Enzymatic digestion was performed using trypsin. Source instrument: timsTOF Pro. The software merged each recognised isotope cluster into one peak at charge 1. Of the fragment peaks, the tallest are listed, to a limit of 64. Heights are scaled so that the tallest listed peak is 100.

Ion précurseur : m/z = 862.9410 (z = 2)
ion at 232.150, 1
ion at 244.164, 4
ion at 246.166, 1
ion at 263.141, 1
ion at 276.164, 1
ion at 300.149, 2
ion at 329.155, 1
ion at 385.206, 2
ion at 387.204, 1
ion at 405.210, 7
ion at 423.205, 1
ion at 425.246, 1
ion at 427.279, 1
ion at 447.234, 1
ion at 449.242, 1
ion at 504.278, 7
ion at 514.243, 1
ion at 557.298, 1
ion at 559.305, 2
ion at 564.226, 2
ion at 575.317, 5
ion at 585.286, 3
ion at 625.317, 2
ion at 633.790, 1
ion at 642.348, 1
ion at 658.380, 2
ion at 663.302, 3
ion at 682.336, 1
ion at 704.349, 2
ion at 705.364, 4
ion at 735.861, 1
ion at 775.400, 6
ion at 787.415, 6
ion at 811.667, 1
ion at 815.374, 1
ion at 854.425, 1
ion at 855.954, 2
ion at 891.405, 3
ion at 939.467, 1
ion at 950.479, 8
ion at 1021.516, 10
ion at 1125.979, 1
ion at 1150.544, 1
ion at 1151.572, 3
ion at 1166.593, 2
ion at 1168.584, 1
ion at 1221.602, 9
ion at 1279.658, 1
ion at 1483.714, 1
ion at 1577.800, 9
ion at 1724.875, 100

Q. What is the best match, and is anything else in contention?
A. {"FKEVAEAYEVLSDPK": 0.99}

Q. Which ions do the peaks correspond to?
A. y2 244.164 | y7-H2O++ 385.206 | b3-H2O 387.204 | b3 405.210 | b4 504.278 | b5-H2O 557.298 | y5 559.305 | b5 575.317 | y6 658.380 | b6 704.349 | b7 775.400 | y7 787.415 | p-NH3++ 854.425 | y8 950.479 | y9 1021.516 | y10 1150.544 | b10 1166.593 | y11 1221.602 | b11 1279.658 | y14 1577.800 | p 1724.875

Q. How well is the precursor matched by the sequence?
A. Error in ppm: +0.3 (calculated m/z 862.9407).